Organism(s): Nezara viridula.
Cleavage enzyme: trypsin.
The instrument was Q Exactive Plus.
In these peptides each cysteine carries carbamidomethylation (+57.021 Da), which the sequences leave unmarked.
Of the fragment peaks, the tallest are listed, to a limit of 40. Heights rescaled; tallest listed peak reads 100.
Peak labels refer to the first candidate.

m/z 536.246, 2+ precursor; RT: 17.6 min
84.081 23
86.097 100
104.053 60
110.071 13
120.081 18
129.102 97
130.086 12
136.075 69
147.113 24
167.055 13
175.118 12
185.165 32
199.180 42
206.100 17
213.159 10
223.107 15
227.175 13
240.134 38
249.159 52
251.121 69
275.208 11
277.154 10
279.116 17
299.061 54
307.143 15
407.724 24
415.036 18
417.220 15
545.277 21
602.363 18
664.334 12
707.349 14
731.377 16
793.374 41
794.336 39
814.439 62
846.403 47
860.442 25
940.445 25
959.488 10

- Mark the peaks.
  y1-18	129.10
a2	251.12
imm(M)	104.05
y6	793.37
y7	940.45
y1	147.11
imm(K-17)	84.08
imm(F)	120.08
b2	279.12
y5	664.33
y1-17	130.09
y2	275.21

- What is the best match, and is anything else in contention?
  MFEEEMKK
Conf.: secure, 99%

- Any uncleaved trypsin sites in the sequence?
  Cleavage did not occur after K7; the total is 1.

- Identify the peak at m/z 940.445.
  The ion observed at m/z 940.445 is y7. It represents the last 7 residues (FEEEMKK), charge 1+.